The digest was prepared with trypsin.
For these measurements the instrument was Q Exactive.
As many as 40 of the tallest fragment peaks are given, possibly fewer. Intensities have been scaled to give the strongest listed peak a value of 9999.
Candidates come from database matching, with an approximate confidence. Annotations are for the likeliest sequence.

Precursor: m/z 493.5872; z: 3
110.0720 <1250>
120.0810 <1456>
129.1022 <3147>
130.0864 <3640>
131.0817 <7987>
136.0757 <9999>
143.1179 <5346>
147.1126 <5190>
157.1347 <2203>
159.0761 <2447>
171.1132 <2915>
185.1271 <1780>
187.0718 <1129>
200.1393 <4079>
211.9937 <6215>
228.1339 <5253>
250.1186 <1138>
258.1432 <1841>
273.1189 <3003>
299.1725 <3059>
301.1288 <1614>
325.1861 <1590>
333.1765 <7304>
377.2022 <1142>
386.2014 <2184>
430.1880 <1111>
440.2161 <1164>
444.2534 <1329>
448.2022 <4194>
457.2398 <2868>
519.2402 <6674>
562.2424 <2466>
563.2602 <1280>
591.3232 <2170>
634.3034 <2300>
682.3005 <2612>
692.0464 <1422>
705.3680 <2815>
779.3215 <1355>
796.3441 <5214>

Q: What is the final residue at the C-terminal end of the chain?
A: Lysine, symbol K.

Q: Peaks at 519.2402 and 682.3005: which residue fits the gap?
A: Spacing 163.0603 -> tyrosine (Y), residue mass 163.0633.

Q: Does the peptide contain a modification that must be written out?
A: None.

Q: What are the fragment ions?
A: {"129.1022": "y1-H2O", "130.0864": "y1-NH3", "131.0817": "a2", "136.0757": "imm(Y)", "147.1126": "y1", "157.1347": "int. IA-CO", "159.0761": "b2", "185.1271": "int. IA", "187.0718": "int. AD", "200.1393": "int. NI-CO", "228.1339": "int. NI", "258.1432": "y2-H2O", "273.1189": "b3", "299.1725": "int. ANI", "333.1765": "y3", "386.2014": "b4", "430.1880": "y4-H2O", "440.2161": "b5-NH3", "448.2022": "y4", "457.2398": "b5", "519.2402": "y5", "682.3005": "y6", "779.3215": "y7-NH3", "796.3441": "y7"}

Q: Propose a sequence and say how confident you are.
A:
1) SANIALINYADGEK | almost certain, 99%

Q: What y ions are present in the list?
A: y1, y3, y4, y5, y6 and y7.

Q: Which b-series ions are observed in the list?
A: b2, b3, b4 and b5.